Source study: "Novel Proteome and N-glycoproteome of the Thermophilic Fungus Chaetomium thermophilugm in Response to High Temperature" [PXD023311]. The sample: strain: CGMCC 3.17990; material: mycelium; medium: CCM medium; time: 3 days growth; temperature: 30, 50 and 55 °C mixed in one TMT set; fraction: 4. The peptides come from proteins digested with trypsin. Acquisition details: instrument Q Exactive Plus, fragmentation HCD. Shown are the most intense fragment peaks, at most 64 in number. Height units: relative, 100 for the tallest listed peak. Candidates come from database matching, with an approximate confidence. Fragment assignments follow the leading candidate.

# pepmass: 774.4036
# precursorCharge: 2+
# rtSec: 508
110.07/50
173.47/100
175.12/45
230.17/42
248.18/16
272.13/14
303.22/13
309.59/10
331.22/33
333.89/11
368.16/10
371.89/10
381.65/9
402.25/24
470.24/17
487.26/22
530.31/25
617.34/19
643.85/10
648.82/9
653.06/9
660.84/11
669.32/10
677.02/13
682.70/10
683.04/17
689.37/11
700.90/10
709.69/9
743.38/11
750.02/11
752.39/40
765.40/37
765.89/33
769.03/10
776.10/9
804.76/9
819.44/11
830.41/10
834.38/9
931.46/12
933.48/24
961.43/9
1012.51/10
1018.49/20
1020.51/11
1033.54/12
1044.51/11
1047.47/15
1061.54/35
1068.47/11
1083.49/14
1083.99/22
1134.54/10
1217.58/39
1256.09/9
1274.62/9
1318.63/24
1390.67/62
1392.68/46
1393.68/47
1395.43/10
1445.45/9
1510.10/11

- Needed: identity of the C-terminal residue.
  R, arginine.

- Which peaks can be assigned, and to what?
  m/z 175.12: y1 +R
m/z 487.26: y4 +PTN
m/z 830.41: y7 +TNQ
m/z 931.46: y8 +T
m/z 1018.49: y9 +S
m/z 1217.58: y11 +AQ
m/z 331.22: b1 +(tmt)-T
m/z 402.25: b2 +A
m/z 530.31: b3 +Q
m/z 617.34: b4 +S
m/z 819.44: b6 +TT
m/z 933.48: b7 +N
m/z 1061.54: b8 +Q
m/z 272.13: y2-NH3
m/z 470.24: y4-NH3
m/z 1044.51: b8-NH3
m/z 303.22: a1
m/z 1033.54: a8
m/z 765.40: prec-H2O(2+)
m/z 765.89: prec-NH3(2+)
m/z 230.17: cleaved tag

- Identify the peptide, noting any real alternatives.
  (tmt)-TAQSTTNQPTNR, 0.99

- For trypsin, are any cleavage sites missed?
  No missed sites.

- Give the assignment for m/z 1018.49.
  What appears at m/z 1018.49 is y9, namely the last 9 residues (STTNQPTNR), charge 1+.

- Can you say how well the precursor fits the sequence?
  Compared with the calculated m/z (774.4024), the error amounts to +1.6 ppm.